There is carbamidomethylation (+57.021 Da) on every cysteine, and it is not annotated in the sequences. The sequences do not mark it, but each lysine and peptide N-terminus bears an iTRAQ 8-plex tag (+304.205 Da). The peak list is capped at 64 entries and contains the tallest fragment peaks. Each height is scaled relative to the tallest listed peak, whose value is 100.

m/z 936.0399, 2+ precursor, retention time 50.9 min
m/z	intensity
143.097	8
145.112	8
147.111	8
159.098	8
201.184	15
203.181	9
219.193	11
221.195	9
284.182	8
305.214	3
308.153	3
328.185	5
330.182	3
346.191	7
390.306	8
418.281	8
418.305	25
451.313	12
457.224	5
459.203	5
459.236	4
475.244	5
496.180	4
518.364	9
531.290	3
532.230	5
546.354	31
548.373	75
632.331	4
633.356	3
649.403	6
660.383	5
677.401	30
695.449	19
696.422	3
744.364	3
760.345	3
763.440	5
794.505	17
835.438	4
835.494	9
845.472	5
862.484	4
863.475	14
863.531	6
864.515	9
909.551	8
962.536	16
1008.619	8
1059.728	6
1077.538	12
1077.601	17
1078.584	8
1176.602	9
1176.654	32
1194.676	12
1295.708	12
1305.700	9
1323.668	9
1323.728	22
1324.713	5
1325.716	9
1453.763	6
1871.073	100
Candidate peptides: {"LQMWVDVFPK": "99%"}
Chemical formula: C75[13C]14H139N19[15N]2O20S | Precursor error: +0.9 ppm | Cleavages seen: 9 of 9 | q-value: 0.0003 | Species: Mus musculus | Precursor neutral mass: 1870.065 Da
Ion assignments: whole tag (305.214) | a1 (390.306) | b1 (418.305) | y1 (451.313) | a2 (518.364) | b2 (546.354) | y2 (548.373) | a3 (649.403) | b3 (677.401) | y3 (695.449) | y4 (794.505) | b4-H2O (845.472) | b4 (863.475) | y5 (909.551) | b5 (962.536) | y6 (1008.619) | b7 (1176.654) | y7 (1194.676) | a8 (1295.708) | b8-H2O (1305.700) | b8 (1323.728) | y8 (1325.716) | y9 (1453.763) | parent (1871.073)

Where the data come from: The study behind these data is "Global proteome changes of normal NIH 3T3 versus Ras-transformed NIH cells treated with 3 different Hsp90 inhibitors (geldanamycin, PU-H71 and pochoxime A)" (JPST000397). Origin (species): Mus musculus. Experimental condition: material: cultured fibroblast cells; time: 24 h treatment; medium: DMEM with 10% fetal bovine serum; mixed in run: normal NIH-3T3 and Ras-transformed NIH-3T3 cells treated with vehicle (DMSO), geldanamycin, PU-H71 or pochoxime A. Proteolysis was carried out with trypsin. The spectra were recorded on TripleTOF 5600.